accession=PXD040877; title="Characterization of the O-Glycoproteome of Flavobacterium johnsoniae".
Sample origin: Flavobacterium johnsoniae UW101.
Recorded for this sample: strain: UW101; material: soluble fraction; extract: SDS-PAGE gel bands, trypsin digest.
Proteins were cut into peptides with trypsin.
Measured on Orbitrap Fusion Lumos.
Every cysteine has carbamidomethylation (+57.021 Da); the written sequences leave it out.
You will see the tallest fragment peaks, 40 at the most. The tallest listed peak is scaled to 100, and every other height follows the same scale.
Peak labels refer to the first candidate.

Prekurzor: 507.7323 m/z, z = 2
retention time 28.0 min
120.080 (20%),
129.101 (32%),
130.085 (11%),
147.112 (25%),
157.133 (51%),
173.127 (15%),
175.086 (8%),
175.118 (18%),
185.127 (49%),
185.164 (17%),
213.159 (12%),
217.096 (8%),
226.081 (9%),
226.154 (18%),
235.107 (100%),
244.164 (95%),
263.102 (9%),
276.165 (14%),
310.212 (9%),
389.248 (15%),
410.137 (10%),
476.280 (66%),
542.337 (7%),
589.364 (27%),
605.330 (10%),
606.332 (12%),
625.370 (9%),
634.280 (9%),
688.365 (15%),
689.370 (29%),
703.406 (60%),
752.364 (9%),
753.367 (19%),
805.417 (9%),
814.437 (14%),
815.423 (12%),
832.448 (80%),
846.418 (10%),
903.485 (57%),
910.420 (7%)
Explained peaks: 147.11 = y1 +K | 244.16 = y2 +P | 605.33 = y5 +M[Oxidation]TL | 752.36 = y6 +M[Oxidation] | 263.10 = b2 +DF | 410.14 = b3 +M[Oxidation] | 129.10 = y1-H2O | 130.09 = y1-NH3 | 226.15 = y2-H2O | 688.37 = y6-CH4SO | 235.11 = a2 | 120.08 = imm. F
Match: DFM[Oxidation]M[Oxidation]TLPK - high
Modifications: oxidation on M3 and oxidation on M4
Chemical formula: C44H71N9O14S2
Intensity explained: 35%
Cleavages seen: 4 of 7